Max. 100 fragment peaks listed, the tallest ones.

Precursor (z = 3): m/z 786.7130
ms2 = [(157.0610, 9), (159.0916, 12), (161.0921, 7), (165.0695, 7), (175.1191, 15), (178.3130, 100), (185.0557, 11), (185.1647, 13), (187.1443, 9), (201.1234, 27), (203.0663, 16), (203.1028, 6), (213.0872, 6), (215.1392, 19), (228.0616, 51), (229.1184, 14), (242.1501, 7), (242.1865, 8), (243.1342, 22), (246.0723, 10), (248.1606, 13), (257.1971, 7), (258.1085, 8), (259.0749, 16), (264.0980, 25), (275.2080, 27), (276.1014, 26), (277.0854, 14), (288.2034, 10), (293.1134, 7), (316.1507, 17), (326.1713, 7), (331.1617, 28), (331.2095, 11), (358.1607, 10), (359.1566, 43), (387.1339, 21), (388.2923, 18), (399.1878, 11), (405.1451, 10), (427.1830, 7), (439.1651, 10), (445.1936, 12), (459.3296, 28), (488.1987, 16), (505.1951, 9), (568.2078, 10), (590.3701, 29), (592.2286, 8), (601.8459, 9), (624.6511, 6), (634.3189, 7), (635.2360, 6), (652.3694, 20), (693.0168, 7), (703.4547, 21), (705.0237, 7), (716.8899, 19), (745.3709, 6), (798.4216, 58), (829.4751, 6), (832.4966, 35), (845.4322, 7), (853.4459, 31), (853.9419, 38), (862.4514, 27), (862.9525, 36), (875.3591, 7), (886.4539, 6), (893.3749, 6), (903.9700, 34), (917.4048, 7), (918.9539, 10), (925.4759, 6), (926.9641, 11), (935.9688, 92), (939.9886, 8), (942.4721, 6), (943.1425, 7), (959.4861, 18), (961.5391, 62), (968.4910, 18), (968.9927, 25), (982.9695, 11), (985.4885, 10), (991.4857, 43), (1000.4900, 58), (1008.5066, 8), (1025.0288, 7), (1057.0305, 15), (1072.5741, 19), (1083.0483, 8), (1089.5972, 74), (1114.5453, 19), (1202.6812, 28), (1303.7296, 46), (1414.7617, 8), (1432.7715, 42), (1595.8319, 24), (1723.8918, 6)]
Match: [Carbamyl]-SDLEM[Oxidation]QYETLQEELMALKK, high
Formula: C100H164N24O37S2
Calculated monoisotopic mass: 2357.1131 Da
Observed mass: 2357.117 Da
Matched peaks: {"y2": 275.2080, "y3": 388.2923, "y4": 459.3296, "y5": 590.3701, "y6": 703.4547, "y7": 832.4966, "y8": 961.5391, "y9": 1089.5972, "y10": 1202.6812, "y10^2+": 601.8459, "y11": 1303.7296, "y11^2+": 652.3694, "y12": 1432.7715, "y12^2+": 716.8899, "y13": 1595.8319, "y13^2+": 798.4216, "y14": 1723.8918, "y14^2+": 862.4514, "y15^2+": 935.9688, "y16^2+": 1000.4900, "y17^2+": 1057.0305, "y17^3+": 705.0237, "y18^2+": 1114.5453, "b2": 246.0723, "b3": 359.1566, "b4": 488.1987, "b5": 635.2360, "y2-H2O": 257.1971, "y9-NH3": 1072.5741, "y12-H2O": 1414.7617, "y14-H2O^2+": 853.4459, "y14-NH3^2+": 853.9419, "y15-CH4SO^2+": 903.9700, "y15-H2O^2+": 926.9641, "y16-CH4SO^2+": 968.4910, "y16-H2O^2+": 991.4857, "y17-CH4SO^2+": 1025.0288, "b2-H2O": 228.0616, "a3": 331.1617, "internal TL-CO": 187.1443, "internal DL-CO": 201.1234, "internal TL": 215.1392, "internal DL": 229.1184, "internal LQ": 242.1501, "internal LK": 242.1865, "internal LE": 243.1342, "internal QE": 258.1085, "internal EM[Oxidation]-H2O": 259.0749, "internal M[Oxidation]Q": 276.1014, "internal EM[Oxidation]": 277.0854, "internal YE": 293.1134, "internal DLE": 358.1607, "internal EM[Oxidation]Q-H2O": 387.1339, "internal EM[Oxidation]Q": 405.1451, "internal M[Oxidation]QY": 439.1651, "internal DLEM[Oxidation]": 505.1951, "internal EM[Oxidation]QY": 568.2078, "y14^2+ iso1": 862.9525, "y16-CH4SO^2+ iso1": 968.9927}

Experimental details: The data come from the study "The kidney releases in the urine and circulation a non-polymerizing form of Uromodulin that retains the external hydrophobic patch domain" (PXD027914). Material from Homo sapiens was analysed. Sample conditions: method: Orbitrap Fusion Lumos, trypsin digest, EThcD. The peptides result from digestion with trypsin. The data were collected using HCD fragmentation.